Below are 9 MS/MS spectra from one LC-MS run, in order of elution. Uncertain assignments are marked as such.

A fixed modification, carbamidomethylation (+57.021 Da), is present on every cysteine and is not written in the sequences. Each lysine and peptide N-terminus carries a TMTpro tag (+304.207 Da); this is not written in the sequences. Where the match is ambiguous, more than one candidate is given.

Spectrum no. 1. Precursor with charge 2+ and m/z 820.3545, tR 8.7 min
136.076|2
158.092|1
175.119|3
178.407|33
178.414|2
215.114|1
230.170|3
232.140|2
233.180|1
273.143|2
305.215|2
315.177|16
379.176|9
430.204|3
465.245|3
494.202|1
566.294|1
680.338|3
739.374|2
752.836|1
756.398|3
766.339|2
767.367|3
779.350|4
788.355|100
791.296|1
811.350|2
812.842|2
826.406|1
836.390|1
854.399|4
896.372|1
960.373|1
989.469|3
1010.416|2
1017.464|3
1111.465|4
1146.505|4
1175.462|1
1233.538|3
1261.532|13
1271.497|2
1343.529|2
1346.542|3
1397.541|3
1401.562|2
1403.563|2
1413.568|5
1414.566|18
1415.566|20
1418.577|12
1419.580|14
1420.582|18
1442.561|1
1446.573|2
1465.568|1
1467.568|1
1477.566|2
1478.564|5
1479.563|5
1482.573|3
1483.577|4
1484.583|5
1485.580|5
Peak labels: 136.076 imm. Y, 158.092 y1-NH3, 175.119 y1, 215.114 y2-NH3, 232.140 y2, 305.215 intact tag, 315.177 y3-CH4SO, 379.176 y3, 430.204 y4-CH4SO, 465.245 b1, 494.202 y4, 566.294 b2, 680.338 b3, 739.374 a4, 767.367 b4, 788.355 precursor-CH4SO++, 811.350 precursor-H2O++, 826.406 a5, 836.390 b5-H2O, 854.399 b5, 896.372 y8-CH4SO, 960.373 y8, 989.469 a6, 1010.416 y9-CH4SO, 1017.464 b6, 1111.465 y10-CH4SO, 1146.505 b7, 1175.462 y10, 1233.538 a8, 1261.532 b8
Possible peptides:
1) CTNSSYEDM(ox)GR (high)

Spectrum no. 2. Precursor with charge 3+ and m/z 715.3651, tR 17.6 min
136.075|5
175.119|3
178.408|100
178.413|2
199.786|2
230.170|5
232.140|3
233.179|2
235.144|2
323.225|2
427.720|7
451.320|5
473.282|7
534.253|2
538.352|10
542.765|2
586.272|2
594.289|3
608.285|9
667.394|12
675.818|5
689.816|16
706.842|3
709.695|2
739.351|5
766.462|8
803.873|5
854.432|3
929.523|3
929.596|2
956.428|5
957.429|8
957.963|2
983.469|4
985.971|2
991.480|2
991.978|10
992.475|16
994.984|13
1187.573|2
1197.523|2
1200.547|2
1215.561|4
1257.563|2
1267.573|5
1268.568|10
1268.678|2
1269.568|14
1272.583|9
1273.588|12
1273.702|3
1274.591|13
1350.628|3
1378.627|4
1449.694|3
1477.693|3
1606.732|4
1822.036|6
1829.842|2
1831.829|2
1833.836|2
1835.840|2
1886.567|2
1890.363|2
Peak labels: 136.075 imm. Y, 427.720 b4++, 451.320 y1, 534.253 b6-NH3++, 538.352 y2, 542.765 b6++, 608.285 b7++, 667.394 y3, 689.816 b8++, 709.695 precursor-NH3+++, 739.351 b9++, 766.462 y4, 803.873 b10++, 854.432 b4, 929.523 y5, 983.469 b5, 1187.573 a7, 1215.561 b7, 1350.628 a8, 1378.627 b8, 1449.694 a9, 1477.693 b9, 1606.732 b10
Possible peptides:
1) YRDDETMYVESK (high)

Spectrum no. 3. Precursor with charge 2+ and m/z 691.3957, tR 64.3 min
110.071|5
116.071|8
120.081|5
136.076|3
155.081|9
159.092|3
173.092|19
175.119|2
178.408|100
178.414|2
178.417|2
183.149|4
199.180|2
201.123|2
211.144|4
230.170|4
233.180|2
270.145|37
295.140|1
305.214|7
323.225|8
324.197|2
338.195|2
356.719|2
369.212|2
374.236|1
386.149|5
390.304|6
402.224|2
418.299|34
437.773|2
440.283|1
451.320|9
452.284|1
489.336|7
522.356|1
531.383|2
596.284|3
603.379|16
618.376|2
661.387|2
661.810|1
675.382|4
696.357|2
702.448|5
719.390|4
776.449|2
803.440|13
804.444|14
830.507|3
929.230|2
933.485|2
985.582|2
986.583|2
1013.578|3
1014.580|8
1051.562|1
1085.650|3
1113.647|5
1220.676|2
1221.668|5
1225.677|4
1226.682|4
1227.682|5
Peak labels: 116.071 y1, 155.081 y2-H2O, 173.092 y2, 270.145 y3, 305.214 intact tag, 369.212 y4, 386.149 int. PCQ, 390.304 a1, 418.299 b1, 596.284 int. PCQPL, 675.382 b3, 803.440 b4, 985.582 a6, 986.583 a6 isotope, 1013.578 b6
Possible peptides:
1) LPCQPLVPGP (high)

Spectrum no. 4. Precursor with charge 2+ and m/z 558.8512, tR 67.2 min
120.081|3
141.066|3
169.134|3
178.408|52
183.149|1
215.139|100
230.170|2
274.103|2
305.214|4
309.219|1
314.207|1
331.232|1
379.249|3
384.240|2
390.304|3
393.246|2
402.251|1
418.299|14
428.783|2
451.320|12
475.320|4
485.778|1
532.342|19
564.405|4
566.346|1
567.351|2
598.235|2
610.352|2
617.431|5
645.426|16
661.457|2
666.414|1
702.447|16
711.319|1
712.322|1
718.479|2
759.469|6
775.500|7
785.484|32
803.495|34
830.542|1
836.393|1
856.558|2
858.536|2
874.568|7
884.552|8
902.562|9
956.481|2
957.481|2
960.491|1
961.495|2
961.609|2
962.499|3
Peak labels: 215.139 y2, 305.214 intact tag, 314.207 y3, 390.304 a1, 418.299 b1, 475.320 b2, 532.342 b3, 567.351 y6-H2O, 617.431 a4, 645.426 b4, 702.447 b5, 775.500 a6, 785.484 b6-H2O, 803.495 b6, 874.568 a7, 884.552 b7-H2O, 902.562 b7
Possible peptides:
1) IGGIGTVPV (high)

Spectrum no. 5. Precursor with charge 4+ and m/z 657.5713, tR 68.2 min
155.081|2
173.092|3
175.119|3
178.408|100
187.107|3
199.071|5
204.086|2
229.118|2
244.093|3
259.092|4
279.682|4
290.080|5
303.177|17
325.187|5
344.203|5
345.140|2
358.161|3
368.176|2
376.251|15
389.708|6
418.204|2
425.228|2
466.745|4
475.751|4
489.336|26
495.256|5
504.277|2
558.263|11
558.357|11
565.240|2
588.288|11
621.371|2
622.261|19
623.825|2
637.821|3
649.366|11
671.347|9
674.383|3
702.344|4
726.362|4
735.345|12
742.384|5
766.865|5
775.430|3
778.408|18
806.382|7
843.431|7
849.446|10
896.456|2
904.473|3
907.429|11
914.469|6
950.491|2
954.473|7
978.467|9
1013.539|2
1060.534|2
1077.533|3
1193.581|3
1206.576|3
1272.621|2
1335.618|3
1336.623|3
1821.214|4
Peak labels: 175.119 y1, 244.093 int. GAD, 303.177 y2, 345.140 int. TGAD, 358.161 int. VEE, 368.176 y6++, 376.251 b1, 418.204 y3, 489.336 b2, 558.263 y5-CH4SO, 565.240 y4, 621.371 a3, 622.261 y5, 649.366 b3, 671.347 y6-CH4SO, 735.345 y6, 742.384 y7-CH4SO, 778.408 b4, 806.382 y7, 843.431 y8-CH4SO, 849.446 b5, 907.429 y8, 914.469 y9-CH4SO, 950.491 b6, 978.467 y9, 1013.539 y10-CH4SO, 1060.534 b8-H2O, 1077.533 y10, 1193.581 b9, 1206.576 y11, 1335.618 y12, 1336.623 y12 isotope
Possible peptides:
1) ALCEATGADVEEVATAIGM(ox)DQR (high)

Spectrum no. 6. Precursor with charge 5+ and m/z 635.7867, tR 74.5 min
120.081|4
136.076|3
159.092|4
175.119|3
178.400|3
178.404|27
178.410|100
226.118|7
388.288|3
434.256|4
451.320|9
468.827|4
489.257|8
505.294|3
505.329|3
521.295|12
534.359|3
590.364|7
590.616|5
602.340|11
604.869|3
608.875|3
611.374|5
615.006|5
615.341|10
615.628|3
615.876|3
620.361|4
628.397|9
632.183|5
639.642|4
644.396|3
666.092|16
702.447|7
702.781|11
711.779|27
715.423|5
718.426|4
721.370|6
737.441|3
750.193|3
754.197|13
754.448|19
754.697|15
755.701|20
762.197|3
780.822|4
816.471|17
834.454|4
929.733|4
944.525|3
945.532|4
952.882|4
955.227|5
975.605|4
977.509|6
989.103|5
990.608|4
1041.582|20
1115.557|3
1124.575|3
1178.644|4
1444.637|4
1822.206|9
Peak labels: 159.092 imm. W, 175.119 y1, 434.256 b1, 489.257 y4, 505.294 b2, 521.295 y9++, 602.340 y5, 628.397 b9+++, 632.183 precursor-NH3^5, 666.092 b10+++, 711.779 b11+++, 715.423 y6, 721.370 b4, 780.822 y15+++, 816.471 y7, 834.454 b5, 944.525 y8, 945.532 y8 isotope, 1041.582 y9, 1178.644 y10
Possible peptides:
1) EAESLIAKKIHPQTIIAGWR picked at isotope +1 (high)

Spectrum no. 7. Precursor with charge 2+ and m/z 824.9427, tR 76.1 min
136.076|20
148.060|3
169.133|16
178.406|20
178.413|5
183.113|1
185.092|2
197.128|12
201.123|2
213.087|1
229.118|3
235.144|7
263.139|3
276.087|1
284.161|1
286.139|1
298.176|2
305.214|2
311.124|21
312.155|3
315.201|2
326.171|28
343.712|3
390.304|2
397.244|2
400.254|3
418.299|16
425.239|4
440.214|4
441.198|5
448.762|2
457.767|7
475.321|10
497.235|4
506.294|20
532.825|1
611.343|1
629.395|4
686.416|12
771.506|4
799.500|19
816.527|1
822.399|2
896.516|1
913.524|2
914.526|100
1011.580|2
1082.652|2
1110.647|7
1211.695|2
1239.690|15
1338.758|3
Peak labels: 136.076 imm. Y, 148.060 y1, 169.133 int. PV-CO, 185.092 int. DP-CO, 197.128 int. PV, 201.123 int. LD-CO, 213.087 int. DP, 229.118 int. LD, 235.144 int. VY-CO, 263.139 int. VY, 286.139 int. GLD, 305.214 intact tag, 311.124 y2, 312.155 int. DPV, 326.171 int. LDP, 390.304 a1, 418.299 b1, 425.239 int. LDPV, 440.214 int. PGGLD, 441.198 int. DPVE, 475.321 b2, 629.395 b4, 686.416 b5, 771.506 a6, 799.500 b6, 896.516 b7-H2O, 914.526 b7, 1011.580 b8, 1082.652 a9, 1110.647 b9, 1211.695 a10, 1239.690 b10, 1338.758 b11
Possible peptides:
1) LGPGGLDPVEVYE (high)

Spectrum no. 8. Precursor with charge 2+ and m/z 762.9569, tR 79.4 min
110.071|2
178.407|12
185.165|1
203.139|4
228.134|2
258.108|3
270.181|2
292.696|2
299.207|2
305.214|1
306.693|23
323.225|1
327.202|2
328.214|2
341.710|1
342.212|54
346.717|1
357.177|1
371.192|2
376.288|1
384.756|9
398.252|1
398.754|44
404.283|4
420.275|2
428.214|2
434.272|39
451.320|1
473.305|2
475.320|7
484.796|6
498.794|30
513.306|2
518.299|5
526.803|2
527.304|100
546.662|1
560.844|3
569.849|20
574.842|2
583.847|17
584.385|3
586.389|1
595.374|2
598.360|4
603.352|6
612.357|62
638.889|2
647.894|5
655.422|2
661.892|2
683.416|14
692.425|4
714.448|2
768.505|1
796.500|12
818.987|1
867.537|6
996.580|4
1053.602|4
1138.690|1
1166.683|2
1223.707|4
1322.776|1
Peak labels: 110.071 imm. H, 203.139 y2, 228.134 int. GLG, 258.108 int. AEG, 270.181 int. LGV, 305.214 intact tag, 327.202 int. GLGV, 357.177 int. EGLG, 371.192 int. LAEG, 376.288 a1, 404.283 b1, 434.272 b6++, 475.320 b2, 498.794 b7++, 518.299 b8-H2O++, 527.304 b8++, 574.842 b9-H2O++, 583.847 b9++, 584.385 a3, 603.352 b10-H2O++, 612.357 b10++, 655.422 a4, 661.892 b11++, 683.416 b4, 768.505 a5, 796.500 b5, 867.537 b6, 996.580 b7, 1053.602 b8, 1138.690 a9, 1166.683 b9, 1223.707 b10, 1322.776 b11
Possible peptides:
1) VAHALAEGLGVIA (high)

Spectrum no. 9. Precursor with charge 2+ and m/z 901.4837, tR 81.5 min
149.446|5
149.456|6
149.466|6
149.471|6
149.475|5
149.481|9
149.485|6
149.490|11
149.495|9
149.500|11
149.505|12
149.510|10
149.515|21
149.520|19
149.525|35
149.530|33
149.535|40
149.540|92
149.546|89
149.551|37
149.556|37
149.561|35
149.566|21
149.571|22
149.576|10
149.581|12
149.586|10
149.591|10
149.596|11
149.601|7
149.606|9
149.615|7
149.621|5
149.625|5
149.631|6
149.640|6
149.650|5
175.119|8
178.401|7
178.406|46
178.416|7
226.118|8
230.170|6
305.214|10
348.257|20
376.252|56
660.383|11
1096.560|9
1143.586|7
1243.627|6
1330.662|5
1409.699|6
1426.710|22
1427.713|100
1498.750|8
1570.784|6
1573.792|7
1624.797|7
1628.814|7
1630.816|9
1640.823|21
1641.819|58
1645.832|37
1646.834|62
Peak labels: 175.119 y1, 305.214 intact tag, 348.257 a1, 376.252 b1, 660.383 y5, 1409.699 y12-NH3, 1426.710 y12
Possible peptides:
1) APSFSNSFPQIFR (very low)

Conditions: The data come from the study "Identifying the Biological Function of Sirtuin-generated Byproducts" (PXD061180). The sample was prepared from Homo sapiens. The sample: strain: HCT116; material: cell lysate; extract: soluble fraction after 48-58 °C heat gradient; multiplexed treatments: water control, O-acetyl-ADP-ribose, ADP-ribose, nicotinamide, NAD, AMP (1 mM each). Digestion of the proteins employed trypsin. Instrument: Orbitrap Fusion Lumos (fragmentation by HCD).